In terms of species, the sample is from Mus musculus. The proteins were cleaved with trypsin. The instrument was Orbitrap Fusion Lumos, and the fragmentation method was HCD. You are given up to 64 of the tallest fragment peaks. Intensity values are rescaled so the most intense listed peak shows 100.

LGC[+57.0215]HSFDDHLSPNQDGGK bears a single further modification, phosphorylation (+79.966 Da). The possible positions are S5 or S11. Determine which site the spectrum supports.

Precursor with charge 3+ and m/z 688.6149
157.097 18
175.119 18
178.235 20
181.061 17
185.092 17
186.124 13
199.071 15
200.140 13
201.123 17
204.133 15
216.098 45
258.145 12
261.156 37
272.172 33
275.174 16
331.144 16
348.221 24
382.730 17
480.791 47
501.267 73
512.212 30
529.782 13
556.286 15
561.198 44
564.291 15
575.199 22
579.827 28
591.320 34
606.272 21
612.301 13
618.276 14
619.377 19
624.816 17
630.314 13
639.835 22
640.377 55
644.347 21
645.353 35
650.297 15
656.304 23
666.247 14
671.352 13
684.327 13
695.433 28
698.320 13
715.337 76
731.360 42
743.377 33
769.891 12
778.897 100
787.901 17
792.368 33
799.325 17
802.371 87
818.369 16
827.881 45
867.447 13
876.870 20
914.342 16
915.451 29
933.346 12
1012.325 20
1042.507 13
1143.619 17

The ion evidence from b9++ at 575.199, y8 at 802.371 and y9 at 915.451 matches a modified S5 and not a modification on S11. Answer: S5 (LGC[+57.0215]HS[+79.9663]FDDHLSPNQDGGK).

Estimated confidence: 99%
Fragment annotation: 186.124: y2-H2O, 204.133: y2, 261.156: y3, 331.144: b3, 512.212: internal-PNQDG, 575.199: b9++, 666.247: b11-H2O++, 698.320: y7-NH3, 715.337: y7, 799.325: b7-H3PO4, 802.371: y8, 818.369: y15-H3PO4++, 914.342: b8-H3PO4, 915.451: y9, 1012.325: b8